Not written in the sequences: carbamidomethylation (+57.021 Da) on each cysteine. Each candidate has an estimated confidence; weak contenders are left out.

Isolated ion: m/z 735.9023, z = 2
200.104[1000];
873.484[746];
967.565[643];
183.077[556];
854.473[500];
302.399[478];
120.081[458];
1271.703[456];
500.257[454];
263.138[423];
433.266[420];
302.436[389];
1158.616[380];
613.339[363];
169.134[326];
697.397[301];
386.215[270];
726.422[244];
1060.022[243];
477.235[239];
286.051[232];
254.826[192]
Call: AQLGDLPW[Dioxidation]QVAIK
Confidence in the match: 35%
Other possibilities: none of these (prob. 65%)
Neutral mass: 1469.790 Da
Annotation:
183.077: b2-NH3
200.104: b2
873.484: y7
1158.616: y10
1271.703: y11

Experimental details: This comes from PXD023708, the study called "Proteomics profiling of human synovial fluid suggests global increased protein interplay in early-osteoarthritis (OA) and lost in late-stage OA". The biological source of the sample is Homo sapiens. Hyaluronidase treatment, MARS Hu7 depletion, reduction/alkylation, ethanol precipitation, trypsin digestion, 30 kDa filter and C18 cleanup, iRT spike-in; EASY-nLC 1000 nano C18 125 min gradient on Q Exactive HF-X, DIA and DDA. Conditions of this sample: material: synovial fluid; clinical group: knee osteoarthritis. Cleaved with trypsin. Instrument and fragmentation method: Q Exactive HF-X, HCD.